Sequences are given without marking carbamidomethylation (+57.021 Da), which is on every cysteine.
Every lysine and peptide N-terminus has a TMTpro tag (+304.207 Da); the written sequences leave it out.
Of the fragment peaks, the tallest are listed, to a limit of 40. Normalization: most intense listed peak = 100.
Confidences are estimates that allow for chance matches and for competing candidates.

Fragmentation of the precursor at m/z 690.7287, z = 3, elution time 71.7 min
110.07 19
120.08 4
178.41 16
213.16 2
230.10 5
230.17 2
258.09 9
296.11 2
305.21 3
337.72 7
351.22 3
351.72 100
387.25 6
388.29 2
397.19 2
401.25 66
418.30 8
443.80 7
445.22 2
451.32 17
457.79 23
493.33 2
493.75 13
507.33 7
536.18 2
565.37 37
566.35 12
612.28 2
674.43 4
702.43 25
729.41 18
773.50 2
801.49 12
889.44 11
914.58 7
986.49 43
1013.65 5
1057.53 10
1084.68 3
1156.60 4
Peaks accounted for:
ion	m/z
y_1+ +K	451.32
y_2+ +D	566.35
y_3+ +Y	729.41
y_4+ +C	889.44
y_4++	445.22
y_5+ +P	986.49
y_5++	493.75
y_6+ +A	1057.53
y_7+ +V	1156.60
b_1+ +I	418.30
b_2+ +F	565.37
b_3+ +H	702.43
b_3++	351.72
b_4+ +V	801.49
b_4++	401.25
b_5+ +I	914.58
b_5++	457.79
b_6+ +V	1013.65
b_6++	507.33
b_7+ +A	1084.68
a_3+	674.43
a_4+	773.50
internal-VI	213.16
internal-PC-CO	230.10
internal-PC	258.09
internal-PCYD	536.18
immonium H	110.07
immonium F	120.08
cleaved tag	305.21
Sequence: IFHVIVAPCYDK
Reliability: confident, 99%
Runners-up: none in contention
Calculated mass: 2069.1629 Da
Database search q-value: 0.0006
Source protein: Nuclear prelamin A recognition factor (NARF, Q9UHQ1)
Protein positions: 220-231
Precursor neutral mass: 2069.164 Da
Order taken from the database: none

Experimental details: The biological material was derived from Homo sapiens. The sample: strain: HCT116; material: cell lysate; extract: soluble fraction after 48-58 °C heat gradient; multiplexed treatments: water control, O-acetyl-ADP-ribose, ADP-ribose, nicotinamide, NAD, AMP (1 mM each). Digestion protease: trypsin. For these measurements the instrument was Orbitrap Fusion Lumos and fragmentation was done by HCD.